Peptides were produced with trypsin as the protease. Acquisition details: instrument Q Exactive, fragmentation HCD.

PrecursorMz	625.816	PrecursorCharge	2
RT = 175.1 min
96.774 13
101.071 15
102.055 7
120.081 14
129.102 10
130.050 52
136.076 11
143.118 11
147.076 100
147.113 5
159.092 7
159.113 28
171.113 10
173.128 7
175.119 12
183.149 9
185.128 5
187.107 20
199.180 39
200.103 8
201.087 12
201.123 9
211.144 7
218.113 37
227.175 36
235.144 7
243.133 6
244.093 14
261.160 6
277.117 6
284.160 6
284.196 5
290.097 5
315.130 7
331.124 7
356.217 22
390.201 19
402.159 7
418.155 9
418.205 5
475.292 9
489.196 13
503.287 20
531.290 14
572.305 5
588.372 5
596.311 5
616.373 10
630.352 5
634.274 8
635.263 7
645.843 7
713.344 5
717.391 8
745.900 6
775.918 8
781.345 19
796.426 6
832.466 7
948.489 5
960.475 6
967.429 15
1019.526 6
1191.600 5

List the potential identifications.
1. LLEFLSSDQAQ 0.99

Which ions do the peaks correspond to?
101.071: imm Q | 102.055: imm E | 120.081: imm F | 130.050: y1-NH3 | 147.076: y1 | 173.128: internal LS-CO | 199.180: a2 | 200.103: y2-H2O | 201.087: y2-NH3 | 201.123: internal LS | 218.113: y2 | 227.175: b2 | 243.133: internal LE | 244.093: internal DQ | 261.160: internal FL | 277.117: internal EF | 290.097: internal SSD | 315.130: internal DQA | 331.124: internal SDQ | 356.217: b3 | 390.201: internal LEF | 402.159: internal SDQA | 418.155: internal SSDQ | 475.292: a4 | 503.287: b4 | 588.372: a5 | 616.373: b5 | 635.263: y6

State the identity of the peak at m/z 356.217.
The peak at m/z 356.217 belongs to b3, i.e. the first 3 residues (LLE), charge 1+.

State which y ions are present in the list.
y1, y2 and y6.

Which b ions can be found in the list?
b2, b3, b4 and b5.